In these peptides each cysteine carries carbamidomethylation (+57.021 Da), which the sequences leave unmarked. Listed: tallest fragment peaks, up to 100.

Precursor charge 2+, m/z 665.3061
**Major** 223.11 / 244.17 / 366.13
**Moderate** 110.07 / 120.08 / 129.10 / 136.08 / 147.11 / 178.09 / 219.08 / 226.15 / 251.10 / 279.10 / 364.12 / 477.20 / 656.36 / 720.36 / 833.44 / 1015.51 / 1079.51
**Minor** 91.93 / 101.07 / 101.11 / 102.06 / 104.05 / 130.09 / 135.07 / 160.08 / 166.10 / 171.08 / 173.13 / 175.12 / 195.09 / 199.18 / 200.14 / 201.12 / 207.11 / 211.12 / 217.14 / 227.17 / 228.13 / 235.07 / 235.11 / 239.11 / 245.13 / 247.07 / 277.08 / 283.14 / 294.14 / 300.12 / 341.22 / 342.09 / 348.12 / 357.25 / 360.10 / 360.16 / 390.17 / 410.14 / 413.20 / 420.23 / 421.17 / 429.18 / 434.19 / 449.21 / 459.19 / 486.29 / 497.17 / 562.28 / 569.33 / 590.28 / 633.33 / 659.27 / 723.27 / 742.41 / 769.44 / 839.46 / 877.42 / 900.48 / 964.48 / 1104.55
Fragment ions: 147.11 (y1 +K), 244.17 (y2 +P), 357.25 (y3 +L), 486.29 (y4 +E), 633.33 (y5 +M(ox)), 720.36 (y6 +S), 833.44 (y7 +L), 964.48 (y8 +M), 1079.51 (y9 +D), 251.10 (b2 +SY), 366.13 (b3 +D), 497.17 (b4 +M), 129.10 (y1-H2O), 130.09 (y1-NH3), 226.15 (y2-H2O), 569.33 (y5-CH4SO), 656.36 (y6-CH4SO), 769.44 (y7-CH4SO), 900.48 (y8-CH4SO), 1015.51 (y9-CH4SO), 348.12 (b3-H2O), 223.11 (a2), 173.13 (internal LS-CO), 201.12 (internal LS), 217.14 (internal ML-CO), 219.08 (internal DM-CO), 235.07 (internal SM(ox)), 245.13 (internal ML), 247.07 (internal DM), 277.08 (internal M(ox)E), 279.10 (internal YD), 360.16 (internal DML), 364.12 (internal SM(ox)E), 390.17 (internal M(ox)EL), 410.14 (internal YDM), 477.20 (internal LSM(ox)E), 101.11 (imm(K)), 102.06 (imm(E)), 104.05 (imm(M)), 136.08 (imm(Y))
Peptide: SYDMLSM(ox)ELPK
ID confidence: very strong
Modified residues: oxidation on M7 | Elemental formula: C57H92N12O20S2 | Error: -1.2 ppm | Intensity explained: 79% | Bonds covered: 9 of 10 | Protein: D-3-phosphoglycerate dehydrogenase (Cthe_3035, A3DJV2) | Position in protein: 39-49 | Organism: Acetivibrio thermocellus | Order not fixed by the main ion series: S1-Y2

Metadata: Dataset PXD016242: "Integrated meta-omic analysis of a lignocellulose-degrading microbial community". Sample conditions: organism: SEM1b microbial consortium (Ruminiclostridium thermocellum, Coprothermobacter proteolyticus, Methanothermobacter thermautotrophicus and others); material: cells from culture; medium: spruce cellulose medium; time: 13 h. The protein sample was treated with trypsin for digestion. Precursors were fragmented using HCD; instrument: Q Exactive.